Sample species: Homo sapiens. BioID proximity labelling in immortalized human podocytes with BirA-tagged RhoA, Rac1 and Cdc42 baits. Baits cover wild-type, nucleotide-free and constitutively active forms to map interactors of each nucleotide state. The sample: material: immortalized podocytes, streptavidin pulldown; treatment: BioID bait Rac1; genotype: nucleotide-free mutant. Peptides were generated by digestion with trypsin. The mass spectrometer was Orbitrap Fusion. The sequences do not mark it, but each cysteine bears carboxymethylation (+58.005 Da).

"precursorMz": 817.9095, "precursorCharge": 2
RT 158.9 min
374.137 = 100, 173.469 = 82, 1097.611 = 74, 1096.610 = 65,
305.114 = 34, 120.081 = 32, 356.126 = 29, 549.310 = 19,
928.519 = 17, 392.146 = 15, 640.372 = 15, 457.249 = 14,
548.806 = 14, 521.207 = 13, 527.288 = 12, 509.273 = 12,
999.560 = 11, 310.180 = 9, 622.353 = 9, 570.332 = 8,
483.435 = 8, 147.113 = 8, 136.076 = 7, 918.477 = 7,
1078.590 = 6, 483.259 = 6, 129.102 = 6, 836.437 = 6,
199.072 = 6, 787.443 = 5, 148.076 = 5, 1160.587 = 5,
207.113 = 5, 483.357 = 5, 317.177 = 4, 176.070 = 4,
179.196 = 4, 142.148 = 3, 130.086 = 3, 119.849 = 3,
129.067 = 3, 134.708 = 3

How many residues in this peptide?
Length: 14 residues.

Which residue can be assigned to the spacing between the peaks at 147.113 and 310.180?
The separation is 163.067, consistent with tyrosine (Y) at residue mass 163.063.

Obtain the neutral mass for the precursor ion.
A neutral mass of 1633.804 Da follows from (m/z − 1.00728) × 2.

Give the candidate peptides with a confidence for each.
(+27.99)-FESFPAGSTLIFYK [probable]

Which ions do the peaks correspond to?
| m/z | ion |
|---|---|
| 120.081 | imm(F) |
| 129.067 | int(AG) |
| 129.102 | y1-H2O |
| 130.086 | y1-NH3 |
| 136.076 | imm(Y) |
| 147.113 | y1 |
| 148.076 | a1 |
| 176.070 | b1 |
| 305.114 | b2 |
| 310.180 | y2 |
| 374.137 | b3-H2O |
| 392.146 | b3 |
| 457.249 | y3 |
| 521.207 | b4-H2O |
| 527.288 | int(PAGSTL) |
| 548.806 | y10²⁺ |
| 570.332 | y4 |
| 622.353 | y11²⁺ |
| 928.519 | y8 |
| 999.560 | y9 |
| 1078.590 | y10-H2O |
| 1096.610 | y10 |
| 1097.611 | y10 13C |
| 1160.587 | b11-H2O |